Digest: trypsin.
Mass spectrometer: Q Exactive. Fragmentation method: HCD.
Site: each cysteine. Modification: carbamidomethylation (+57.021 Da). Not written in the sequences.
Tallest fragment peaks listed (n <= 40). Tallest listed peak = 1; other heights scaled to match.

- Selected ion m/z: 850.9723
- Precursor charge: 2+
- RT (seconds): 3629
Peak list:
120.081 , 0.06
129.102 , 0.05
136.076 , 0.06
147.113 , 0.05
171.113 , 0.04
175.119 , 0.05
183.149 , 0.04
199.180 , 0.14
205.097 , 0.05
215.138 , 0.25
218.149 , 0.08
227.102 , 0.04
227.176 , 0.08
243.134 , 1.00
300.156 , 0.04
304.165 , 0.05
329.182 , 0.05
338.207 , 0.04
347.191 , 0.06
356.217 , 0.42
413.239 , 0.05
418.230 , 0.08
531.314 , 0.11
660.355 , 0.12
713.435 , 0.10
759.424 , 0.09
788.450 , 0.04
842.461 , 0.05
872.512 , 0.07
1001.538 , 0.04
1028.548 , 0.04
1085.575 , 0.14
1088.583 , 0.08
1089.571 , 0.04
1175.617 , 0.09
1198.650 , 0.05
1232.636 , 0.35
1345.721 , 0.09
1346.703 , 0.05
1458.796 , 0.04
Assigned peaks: 147.113 (y1 +K), 218.149 (y2 +A), 347.191 (y3 +E), 418.230 (y4 +A), 531.314 (y5 +L), 660.355 (y6 +E), 759.424 (y7 +V), 872.512 (y8 +L), 1088.583 (y10 +SE), 1175.617 (y11 +S), 1232.636 (y12 +G), 1345.721 (y13 +L), 1458.796 (y14 +L), 243.134 (b2 +IE), 356.217 (b3 +L), 129.102 (y1-18), 329.182 (y3-18), 338.207 (b3-18), 215.138 (a2), 842.461 (prec-17^2+), 171.113 (internal-LG), 199.180 (internal-LL-28), 227.176 (internal-LL), 413.239 (internal-ELLG)
Peptide matches: {"IELLGSSELVELAEAK": "near certain, 99%"}
Calculated monoisotopic mass: 1699.9244 Da; Share of listed intensity explained: 80%; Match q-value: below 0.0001